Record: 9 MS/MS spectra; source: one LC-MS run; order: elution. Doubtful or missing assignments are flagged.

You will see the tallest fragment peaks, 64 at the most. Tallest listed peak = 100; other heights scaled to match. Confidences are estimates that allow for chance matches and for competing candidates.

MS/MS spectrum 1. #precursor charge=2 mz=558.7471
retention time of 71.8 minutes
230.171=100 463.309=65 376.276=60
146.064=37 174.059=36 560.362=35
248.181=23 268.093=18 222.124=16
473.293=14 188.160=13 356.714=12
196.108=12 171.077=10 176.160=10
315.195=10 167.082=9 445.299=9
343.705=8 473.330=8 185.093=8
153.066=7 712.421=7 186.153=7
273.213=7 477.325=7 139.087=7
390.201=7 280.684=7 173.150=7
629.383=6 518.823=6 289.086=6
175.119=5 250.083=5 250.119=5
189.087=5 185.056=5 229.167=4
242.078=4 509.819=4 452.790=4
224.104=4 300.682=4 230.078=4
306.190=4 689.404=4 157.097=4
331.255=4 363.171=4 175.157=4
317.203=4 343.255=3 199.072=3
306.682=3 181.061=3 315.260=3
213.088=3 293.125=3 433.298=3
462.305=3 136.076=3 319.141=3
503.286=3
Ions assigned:
m/z 146.064: a1
m/z 174.059: b1
m/z 230.171: intact tag
m/z 289.086: b2
m/z 315.195: y4-H3PO4^2
m/z 376.276: y1
m/z 445.299: y2-H2O
m/z 463.309: y2
m/z 560.362: y3
m/z 629.383: y4-H3PO4
Top candidate: (+42.01)-MDTS(+79.97)PSK(+229.16) - probable, 95%
Cleavages seen: 5 of 6 | Protein: Solute carrier family 35 member G2 (Slc35g2, D3YVE8) | Species: Mus musculus | Residues whose order the peaks leave open: T3-S4

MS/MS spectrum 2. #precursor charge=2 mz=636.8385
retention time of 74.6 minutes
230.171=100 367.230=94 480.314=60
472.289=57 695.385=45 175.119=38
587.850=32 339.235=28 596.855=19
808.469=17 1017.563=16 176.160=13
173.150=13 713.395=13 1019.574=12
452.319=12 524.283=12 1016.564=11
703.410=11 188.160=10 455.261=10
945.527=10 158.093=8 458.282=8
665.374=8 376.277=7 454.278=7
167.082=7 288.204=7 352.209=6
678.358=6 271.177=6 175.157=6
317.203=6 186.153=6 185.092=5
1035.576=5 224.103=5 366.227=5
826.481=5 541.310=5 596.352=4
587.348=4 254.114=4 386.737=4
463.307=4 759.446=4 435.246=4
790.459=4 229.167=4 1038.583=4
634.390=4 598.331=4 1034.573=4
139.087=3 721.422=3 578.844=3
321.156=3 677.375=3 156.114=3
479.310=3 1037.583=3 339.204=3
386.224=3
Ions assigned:
m/z 158.093: y1-NH3
m/z 167.082: internal PS-H2O
m/z 175.119: y1
m/z 185.092: internal PS
m/z 230.171: intact tag
m/z 271.177: y2-NH3
m/z 288.204: y2
m/z 339.235: a1
m/z 352.209: b5-H3PO4^2
m/z 367.230: b1
m/z 452.319: a2
m/z 454.278: y4-H2O
m/z 455.261: y4-NH3
m/z 472.289: y4
m/z 480.314: b2
m/z 541.310: y5-H3PO4
m/z 587.850: precursor-H3PO4^2
m/z 598.331: y6-H3PO4
m/z 634.390: b4
m/z 695.385: y7-H3PO4
m/z 703.410: b5-H3PO4
m/z 808.469: y8-H3PO4
Top candidate: (+229.16)-HLPGS(+79.97)PSIR - secure, 99%
Cleavages seen: 6 of 8 | Protein: Ankyrin-2 (Ank2, Q8C8R3) | Species: Mus musculus | Residues whose order the peaks leave open: P3-G4, P6-S7

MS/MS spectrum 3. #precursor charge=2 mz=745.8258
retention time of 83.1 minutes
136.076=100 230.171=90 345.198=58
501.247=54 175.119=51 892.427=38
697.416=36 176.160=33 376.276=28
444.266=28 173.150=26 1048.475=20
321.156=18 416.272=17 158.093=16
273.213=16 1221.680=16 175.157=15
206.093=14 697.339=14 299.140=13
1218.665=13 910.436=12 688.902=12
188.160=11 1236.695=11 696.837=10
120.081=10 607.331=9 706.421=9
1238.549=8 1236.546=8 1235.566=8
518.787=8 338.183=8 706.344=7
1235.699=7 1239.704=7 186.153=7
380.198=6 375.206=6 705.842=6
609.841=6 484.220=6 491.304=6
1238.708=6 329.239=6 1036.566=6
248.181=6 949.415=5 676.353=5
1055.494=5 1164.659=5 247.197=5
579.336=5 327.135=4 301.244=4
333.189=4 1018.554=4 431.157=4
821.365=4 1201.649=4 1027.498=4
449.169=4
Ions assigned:
m/z 136.076: Y immonium
m/z 158.093: y1-NH3
m/z 175.119: y1
m/z 230.171: intact tag
m/z 299.140: internal YY-CO
m/z 321.156: y2-NH3
m/z 327.135: internal YY
m/z 338.183: y2
m/z 345.198: b1
m/z 416.272: a2
m/z 444.266: b2
m/z 484.220: y3-NH3
m/z 501.247: y3
m/z 579.336: a3
m/z 607.331: b3
m/z 676.353: b4-H3PO4
m/z 696.837: precursor-H3PO4^2
m/z 697.339: precursor-H3PO4^2 M+1
m/z 892.427: b6-H3PO4
m/z 949.415: y7-H3PO4
m/z 1048.475: y8-H3PO4
m/z 1055.494: b7-H3PO4
Top candidate: (+229.16)-DVYS(+79.97)TDYYR - favoured, 75%; else (+229.16)-DVYST(+79.97)DYYR - outside chance, 25%

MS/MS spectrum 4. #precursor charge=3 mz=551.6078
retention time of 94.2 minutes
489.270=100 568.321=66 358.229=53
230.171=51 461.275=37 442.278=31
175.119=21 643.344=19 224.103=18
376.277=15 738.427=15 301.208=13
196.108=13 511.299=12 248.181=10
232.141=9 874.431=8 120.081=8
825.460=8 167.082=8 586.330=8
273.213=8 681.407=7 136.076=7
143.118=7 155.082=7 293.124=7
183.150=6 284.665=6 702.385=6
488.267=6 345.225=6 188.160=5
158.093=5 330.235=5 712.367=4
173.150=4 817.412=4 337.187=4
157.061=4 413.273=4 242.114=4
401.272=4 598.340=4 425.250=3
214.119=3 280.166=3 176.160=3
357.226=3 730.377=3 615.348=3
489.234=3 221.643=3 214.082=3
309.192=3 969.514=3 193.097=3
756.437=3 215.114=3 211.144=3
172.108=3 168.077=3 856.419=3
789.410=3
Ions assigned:
m/z 155.082: internal PG
m/z 158.093: y1-NH3
m/z 175.119: y1
m/z 183.150: internal PL-CO
m/z 211.144: internal PL
m/z 215.114: y2-NH3
m/z 221.643: y4^2
m/z 224.103: internal PGS-H2O
m/z 230.171: intact tag
m/z 232.141: y2
m/z 242.114: internal PGS
m/z 273.213: a1
m/z 284.665: y6-H3PO4^2
m/z 301.208: b1
m/z 330.235: a2
m/z 345.225: y3
m/z 358.229: b2
m/z 425.250: y4-NH3
m/z 442.278: y4
m/z 461.275: a3
m/z 489.270: b3
m/z 511.299: y5-H3PO4
m/z 615.348: a5
m/z 643.344: b5
m/z 681.407: y7-H3PO4
m/z 702.385: a6
m/z 712.367: b6-H2O
m/z 730.377: b6
m/z 738.427: y8-H3PO4
m/z 789.410: a7
m/z 817.412: b7
m/z 825.460: y9-H3PO4
m/z 856.419: b8-H2O
m/z 874.431: b8
Top candidate: (+229.16)-AGMPGSSGLGS(+79.97)PLGR - secure, 99%
Cleavages seen: 11 of 14 | Protein: Bridge-like lipid transfer protein family member 1 (Bltp1, A2AAE1) | Species: Mus musculus | Residues whose order the peaks leave open: P4-G5, L9-S11

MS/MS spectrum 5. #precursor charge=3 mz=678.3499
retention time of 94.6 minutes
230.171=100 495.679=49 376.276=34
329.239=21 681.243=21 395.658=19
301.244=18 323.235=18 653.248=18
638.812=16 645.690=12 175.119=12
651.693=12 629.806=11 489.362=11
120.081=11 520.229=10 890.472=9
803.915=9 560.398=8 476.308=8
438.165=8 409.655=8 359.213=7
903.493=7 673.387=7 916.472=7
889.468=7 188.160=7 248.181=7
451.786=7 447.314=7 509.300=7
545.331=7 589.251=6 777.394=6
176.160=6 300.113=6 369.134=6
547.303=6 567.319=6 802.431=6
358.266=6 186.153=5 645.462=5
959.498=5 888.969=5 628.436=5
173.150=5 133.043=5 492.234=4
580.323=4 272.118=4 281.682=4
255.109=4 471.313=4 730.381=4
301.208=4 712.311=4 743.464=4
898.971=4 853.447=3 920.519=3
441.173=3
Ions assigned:
m/z 120.081: F immonium
m/z 133.043: C(cam) immonium
m/z 230.171: intact tag
m/z 301.244: a1
m/z 323.235: y3^2
m/z 329.239: b1
m/z 358.266: y1-H2O
m/z 376.276: y1
m/z 476.308: b2
m/z 489.362: y2
m/z 545.331: b3-H3PO4
m/z 567.319: y7^2
m/z 628.436: y3-NH3
m/z 645.462: y3
m/z 645.690: precursor-H3PO4^3
m/z 673.387: b4-H3PO4
m/z 730.381: y10-H3PO4^2
m/z 743.464: y4-NH3
m/z 802.431: b5-H3PO4
m/z 803.915: y11-H3PO4^2
m/z 903.493: y5-NH3
m/z 916.472: b6-H3PO4
m/z 920.519: y5
Top candidate: (+229.16)-VFS(+79.97)QENVC(+57.02)DRIK(+229.16) - secure, 99%
Cleavages seen: 7 of 11 | Protein: Capping protein inhibiting regulator of actin like (Cracdl, E9Q3M9) | Species: Mus musculus | Residues whose order the peaks leave open: S3-E5, N6-V7, C8-D9

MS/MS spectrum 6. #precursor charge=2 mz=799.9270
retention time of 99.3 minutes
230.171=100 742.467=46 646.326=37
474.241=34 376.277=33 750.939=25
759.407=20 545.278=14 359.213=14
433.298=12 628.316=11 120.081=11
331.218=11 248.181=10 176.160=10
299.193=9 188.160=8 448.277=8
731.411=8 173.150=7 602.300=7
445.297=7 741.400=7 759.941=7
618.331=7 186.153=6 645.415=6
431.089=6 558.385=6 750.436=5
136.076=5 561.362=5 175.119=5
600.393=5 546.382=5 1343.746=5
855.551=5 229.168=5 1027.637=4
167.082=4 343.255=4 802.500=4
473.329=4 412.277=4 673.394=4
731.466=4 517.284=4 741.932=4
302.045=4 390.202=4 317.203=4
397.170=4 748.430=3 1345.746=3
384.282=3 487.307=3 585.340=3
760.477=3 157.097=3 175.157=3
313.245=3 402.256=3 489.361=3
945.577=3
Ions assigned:
m/z 230.171: intact tag
m/z 331.218: a1
m/z 359.213: b1
m/z 376.277: y1
m/z 445.297: y2-H3PO4
m/z 474.241: b2
m/z 517.284: a3
m/z 545.278: b3
m/z 558.385: y3-H3PO4
m/z 618.331: a4
m/z 628.316: b4-H2O
m/z 645.415: y4-H3PO4
m/z 646.326: b4
m/z 731.411: a5
m/z 741.400: b5-H2O
m/z 742.467: y5-H3PO4
m/z 750.939: precursor-H3PO4^2
m/z 759.407: b5
m/z 855.551: y6-H3PO4
m/z 1027.637: y8-H3PO4
Top candidate: (+229.16)-EDATLPSLS(+79.97)K(+229.16) - probable, 90%; else (+229.16)-EDATLPS(+79.97)LSK(+229.16) - outside chance, 5%
Cleavages seen: 6 of 9 | Protein: Rho GTPase-activating protein 35 (Arhgap35, Q91YM2) | Species: Mus musculus | Residues whose order the peaks leave open: P6-S9

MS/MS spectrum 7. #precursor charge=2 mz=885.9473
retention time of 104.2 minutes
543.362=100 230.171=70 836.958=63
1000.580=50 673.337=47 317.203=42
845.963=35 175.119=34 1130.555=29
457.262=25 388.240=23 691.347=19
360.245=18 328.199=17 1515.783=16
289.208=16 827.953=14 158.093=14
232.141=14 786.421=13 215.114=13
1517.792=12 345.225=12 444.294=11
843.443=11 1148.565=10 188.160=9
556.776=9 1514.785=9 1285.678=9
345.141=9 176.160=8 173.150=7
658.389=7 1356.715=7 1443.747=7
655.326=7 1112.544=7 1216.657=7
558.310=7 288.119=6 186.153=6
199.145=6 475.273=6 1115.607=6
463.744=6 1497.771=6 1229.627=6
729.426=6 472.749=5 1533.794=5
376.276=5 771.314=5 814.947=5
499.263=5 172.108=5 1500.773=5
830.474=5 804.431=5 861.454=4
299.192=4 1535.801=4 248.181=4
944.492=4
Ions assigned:
m/z 158.093: y1-NH3
m/z 175.119: y1
m/z 199.145: internal VV
m/z 215.114: y2-NH3
m/z 230.171: intact tag
m/z 232.141: y2
m/z 288.119: internal TAD
m/z 289.208: a1
m/z 317.203: b1
m/z 328.199: y3-NH3
m/z 345.141: internal GTAD
m/z 345.225: y3
m/z 360.245: a2
m/z 388.240: b2
m/z 444.294: y4
m/z 457.262: b3-H3PO4
m/z 543.362: y5
m/z 558.310: y11^2
m/z 658.389: y6
m/z 673.337: b5-H3PO4
m/z 729.426: y7
m/z 771.314: b5
m/z 786.421: b6-H3PO4
m/z 830.474: y8
m/z 836.958: precursor-H3PO4^2
m/z 843.443: b7-H3PO4
m/z 944.492: b8-H3PO4
m/z 1000.580: y10
m/z 1115.607: y11
m/z 1130.555: b10-H3PO4
m/z 1216.657: y12
m/z 1229.627: b11-H3PO4
m/z 1285.678: y13-H3PO4
m/z 1356.715: y14-H3PO4
Top candidate: (+229.16)-SAS(+79.97)TDLGTADVVLGR - favoured, 70%; else (+229.16)-SAST(+79.97)DLGTADVVLGR - outside chance, 30%
Protein: R3H domain-containing protein 2 (R3hdm2, Q80TM6) | Species: Mus musculus

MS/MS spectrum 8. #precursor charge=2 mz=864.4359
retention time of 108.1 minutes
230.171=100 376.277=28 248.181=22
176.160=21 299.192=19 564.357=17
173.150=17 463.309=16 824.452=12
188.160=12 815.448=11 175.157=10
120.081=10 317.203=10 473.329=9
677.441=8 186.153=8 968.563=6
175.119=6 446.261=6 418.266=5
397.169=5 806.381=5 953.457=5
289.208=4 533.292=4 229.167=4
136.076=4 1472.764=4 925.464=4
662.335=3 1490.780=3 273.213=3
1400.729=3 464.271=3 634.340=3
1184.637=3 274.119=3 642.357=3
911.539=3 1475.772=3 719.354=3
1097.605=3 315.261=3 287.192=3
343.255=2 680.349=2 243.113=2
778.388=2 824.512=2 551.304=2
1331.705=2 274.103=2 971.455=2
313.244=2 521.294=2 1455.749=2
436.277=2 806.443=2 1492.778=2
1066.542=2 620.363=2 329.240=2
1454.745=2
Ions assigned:
m/z 120.081: F immonium
m/z 230.171: intact tag
m/z 274.103: internal SEG
m/z 376.277: y1
m/z 397.169: b1
m/z 446.261: b2-H3PO4
m/z 463.309: y2
m/z 533.292: b3-H3PO4
m/z 564.357: y3
m/z 662.335: b4-H3PO4
m/z 677.441: y4
m/z 719.354: b5-H3PO4
m/z 815.448: precursor-H3PO4^2
m/z 824.512: y5
m/z 911.539: y6
m/z 953.457: b7-H3PO4
m/z 968.563: y7
m/z 1066.542: b8-H3PO4
m/z 1097.605: y8
m/z 1184.637: y9
m/z 1331.705: y10
Top candidate: (+229.16)-S(+79.97)FSEGSFLTSK(+229.16) - secure, 98%
Cleavages seen: 10 of 10 | Protein: Oxysterol-binding protein 2 (Osbp2, Q5QNQ6) | Species: Mus musculus | Residues whose order the peaks leave open: none

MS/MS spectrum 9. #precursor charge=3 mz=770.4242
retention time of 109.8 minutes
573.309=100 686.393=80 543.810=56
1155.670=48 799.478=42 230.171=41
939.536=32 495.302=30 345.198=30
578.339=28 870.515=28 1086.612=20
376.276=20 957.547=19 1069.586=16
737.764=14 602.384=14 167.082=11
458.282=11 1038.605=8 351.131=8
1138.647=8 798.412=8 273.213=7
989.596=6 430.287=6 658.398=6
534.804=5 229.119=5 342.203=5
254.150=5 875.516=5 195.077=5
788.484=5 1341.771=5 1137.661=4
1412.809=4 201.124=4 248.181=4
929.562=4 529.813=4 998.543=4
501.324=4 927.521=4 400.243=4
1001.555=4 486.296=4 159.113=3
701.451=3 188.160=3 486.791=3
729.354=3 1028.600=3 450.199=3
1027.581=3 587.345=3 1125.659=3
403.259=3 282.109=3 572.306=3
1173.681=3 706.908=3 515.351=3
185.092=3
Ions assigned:
m/z 167.082: internal PS-H2O
m/z 185.092: internal PS
m/z 201.124: internal LD-CO
m/z 229.119: internal LD
m/z 230.171: intact tag
m/z 342.203: internal LDL
m/z 345.198: b1
m/z 376.276: y1
m/z 403.259: y5^2
m/z 430.287: a2
m/z 458.282: b2
m/z 486.296: y7-H2O^2
m/z 486.791: y7-NH3^2
m/z 495.302: y7^2
m/z 515.351: y2-NH3
m/z 529.813: y8-H3PO4^2
m/z 573.309: b3
m/z 578.339: y9-H3PO4^2
m/z 602.384: y3-NH3
m/z 658.398: a4
m/z 686.393: b4
m/z 701.451: y4-NH3
m/z 706.908: y12-H3PO4^2
m/z 737.764: precursor-H3PO4^3
m/z 788.484: y5-NH3
m/z 799.478: b5
m/z 870.515: b6
m/z 875.516: y6-NH3
m/z 939.536: b7-H2O
m/z 957.547: b7
m/z 989.596: y7
m/z 1038.605: b8-H2O
m/z 1155.670: y9-H3PO4
m/z 1341.771: y11-H3PO4
m/z 1412.809: y12-H3PO4
Top candidate: (+229.16)-DLDLLASVPS(+79.97)PSSVSRK(+229.16) - secure, 99%
Cleavages seen: 10 of 16 | Protein: Stromal membrane-associated protein 2 (Smap2, Q7TN29) | Species: Mus musculus | Residues whose order the peaks leave open: V8-S10, P11-S12, S13-R16

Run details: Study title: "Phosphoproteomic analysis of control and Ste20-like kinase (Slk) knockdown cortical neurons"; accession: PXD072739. Sample source (organism): Mus musculus. Proteolysis was carried out with trypsin. The instrument in this experiment was Q Exactive; ions were fragmented by HCD.